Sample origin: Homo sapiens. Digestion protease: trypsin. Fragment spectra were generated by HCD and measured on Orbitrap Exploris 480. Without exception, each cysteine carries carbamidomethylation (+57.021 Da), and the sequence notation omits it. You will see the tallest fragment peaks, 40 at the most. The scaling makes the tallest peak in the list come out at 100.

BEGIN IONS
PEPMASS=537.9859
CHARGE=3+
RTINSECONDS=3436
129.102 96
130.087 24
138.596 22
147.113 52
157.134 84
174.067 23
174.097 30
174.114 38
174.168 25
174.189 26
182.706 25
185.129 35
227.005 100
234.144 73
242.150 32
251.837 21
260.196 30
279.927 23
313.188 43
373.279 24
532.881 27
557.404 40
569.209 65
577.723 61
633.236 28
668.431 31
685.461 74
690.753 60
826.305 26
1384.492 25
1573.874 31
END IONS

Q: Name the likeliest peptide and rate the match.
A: AIQLNSNSVQALLLK
Match confidence: confident, 99%

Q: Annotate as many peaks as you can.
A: y1-H2O 129.102, y1-NH3 130.087, y1 147.113, a2 157.134, b2 185.129, y2 260.196, b3 313.188, y3 373.279, y5 557.404, y6-NH3 668.431, y6 685.461

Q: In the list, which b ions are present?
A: b2 and b3.

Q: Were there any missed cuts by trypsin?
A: Zero.

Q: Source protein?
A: Anaphase-promoting complex subunit 7 (ANAPC7, Q9UJX3), residues 331 to 345.

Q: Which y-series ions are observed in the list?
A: y1, y2, y3, y5 and y6.